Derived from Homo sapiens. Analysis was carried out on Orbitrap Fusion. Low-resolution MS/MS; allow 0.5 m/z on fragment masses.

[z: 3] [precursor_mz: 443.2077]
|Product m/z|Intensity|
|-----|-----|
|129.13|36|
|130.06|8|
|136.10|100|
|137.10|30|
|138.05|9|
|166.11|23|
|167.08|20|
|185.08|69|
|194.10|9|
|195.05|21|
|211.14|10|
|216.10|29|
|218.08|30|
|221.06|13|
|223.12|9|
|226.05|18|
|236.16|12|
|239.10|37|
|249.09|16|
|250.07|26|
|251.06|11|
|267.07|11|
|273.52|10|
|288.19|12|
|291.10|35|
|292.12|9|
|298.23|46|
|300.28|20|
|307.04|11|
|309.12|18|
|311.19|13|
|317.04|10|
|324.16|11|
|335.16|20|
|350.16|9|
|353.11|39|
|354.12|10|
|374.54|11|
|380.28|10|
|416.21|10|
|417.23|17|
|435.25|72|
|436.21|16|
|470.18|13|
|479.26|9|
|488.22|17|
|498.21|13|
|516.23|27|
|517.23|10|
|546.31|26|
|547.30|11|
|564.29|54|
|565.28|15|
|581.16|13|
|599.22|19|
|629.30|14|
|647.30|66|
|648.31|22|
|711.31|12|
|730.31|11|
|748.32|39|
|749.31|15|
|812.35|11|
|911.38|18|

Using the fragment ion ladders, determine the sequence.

Precursor m/z 443.2077 at 3+ works out to 1326.601 Da neutral mass.

Reading from the C-terminal end, the y series starts at water plus a proton (19.018):
y 185.08: +166.06 = a stretch of undetermined residues
y 298.23: +113.15 = L/I
y 435.25: +137.02 = H
y 564.29: +129.04 = E
y 711.31: +147.02 = maybe F, or M(+15.99)
y 812.35: +101.04 = T
What remains between the final y ion and the whole peptide (MH+)? 515.26 = a stretch of undetermined residues

b ions read from the N-terminal end; the starting point is a proton (1.007):
b2 239.10: +238.09 = maybe H + T; order not shown
b3 353.11: +114.01 = N
b4 516.23: +163.12 = Y

These singly charged ions give only part of the sequence: <gap 238.09>NYT<gap 147.02>EHL<gap 166.06>. Each L may be isoleucine.

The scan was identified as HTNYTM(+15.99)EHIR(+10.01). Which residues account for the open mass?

Gap 238.09 -> HT (238.107)
Gap 147.02 -> M(+15.99) (147.035)
Gap 166.06 -> R(+10.01) (166.109)
Peptide mass: 1326.601 Da (calculated).

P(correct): 99%
Assigned peaks: y1 185.08; y2 298.23; y3 435.25; y3++ 218.08; y4 564.29; y5 711.31; y6 812.35; b2 239.10; b3 353.11; b4 516.23; b5++ 309.12; y3-H2O 417.23; y4-H2O 546.31; b2-H2O 221.06; b3-H2O 335.16; b4-H2O 498.21; b5-H2O 599.22; b5-H2O++ 300.28; a2 211.14; y7++ or a4 488.22; immonium Y 136.10; b3 M+1 354.12; y3 M+1 436.21; b4 M+1 517.23; y4 M+1 565.28